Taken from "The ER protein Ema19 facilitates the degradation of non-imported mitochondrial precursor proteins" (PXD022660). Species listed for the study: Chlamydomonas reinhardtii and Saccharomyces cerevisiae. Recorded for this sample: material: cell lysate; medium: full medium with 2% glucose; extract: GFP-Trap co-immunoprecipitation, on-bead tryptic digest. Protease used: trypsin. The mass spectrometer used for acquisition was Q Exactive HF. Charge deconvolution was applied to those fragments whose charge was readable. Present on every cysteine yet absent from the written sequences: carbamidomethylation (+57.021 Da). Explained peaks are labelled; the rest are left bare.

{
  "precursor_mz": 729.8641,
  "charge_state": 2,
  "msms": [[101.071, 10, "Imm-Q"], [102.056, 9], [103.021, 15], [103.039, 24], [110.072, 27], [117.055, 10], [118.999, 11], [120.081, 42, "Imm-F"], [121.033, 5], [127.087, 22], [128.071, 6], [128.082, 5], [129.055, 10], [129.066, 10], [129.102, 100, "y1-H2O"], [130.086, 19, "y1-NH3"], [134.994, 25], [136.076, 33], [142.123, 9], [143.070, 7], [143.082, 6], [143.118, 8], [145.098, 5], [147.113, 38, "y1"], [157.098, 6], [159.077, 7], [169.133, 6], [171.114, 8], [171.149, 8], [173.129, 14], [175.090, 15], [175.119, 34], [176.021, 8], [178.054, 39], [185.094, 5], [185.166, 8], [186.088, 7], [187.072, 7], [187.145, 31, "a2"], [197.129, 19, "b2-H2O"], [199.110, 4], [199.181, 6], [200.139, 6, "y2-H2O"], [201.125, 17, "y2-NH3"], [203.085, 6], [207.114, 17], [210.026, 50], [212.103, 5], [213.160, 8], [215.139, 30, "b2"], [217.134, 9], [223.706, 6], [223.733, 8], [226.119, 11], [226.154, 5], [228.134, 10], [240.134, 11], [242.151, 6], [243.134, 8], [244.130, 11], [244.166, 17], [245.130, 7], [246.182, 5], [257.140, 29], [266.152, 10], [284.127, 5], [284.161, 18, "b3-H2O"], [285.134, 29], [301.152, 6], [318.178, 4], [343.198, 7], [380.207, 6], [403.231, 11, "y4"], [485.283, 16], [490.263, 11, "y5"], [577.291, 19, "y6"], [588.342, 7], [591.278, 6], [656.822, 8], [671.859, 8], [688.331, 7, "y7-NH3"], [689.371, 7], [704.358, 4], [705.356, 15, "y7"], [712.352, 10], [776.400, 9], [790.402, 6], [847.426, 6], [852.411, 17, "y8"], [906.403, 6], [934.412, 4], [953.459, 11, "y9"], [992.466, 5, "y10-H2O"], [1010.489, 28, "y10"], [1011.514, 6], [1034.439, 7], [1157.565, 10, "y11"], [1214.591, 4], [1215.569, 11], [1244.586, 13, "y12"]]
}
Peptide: ITSFGTFQSSANAK (confidence 99%)
Modified residues: none | Molecular formula: C64H99N17O22 | Share of listed intensity explained: 36% | Bond coverage: 10 of 13 | Protein: Helicase SEN1 (SEN1, Q00416) | Species: Saccharomyces cerevisiae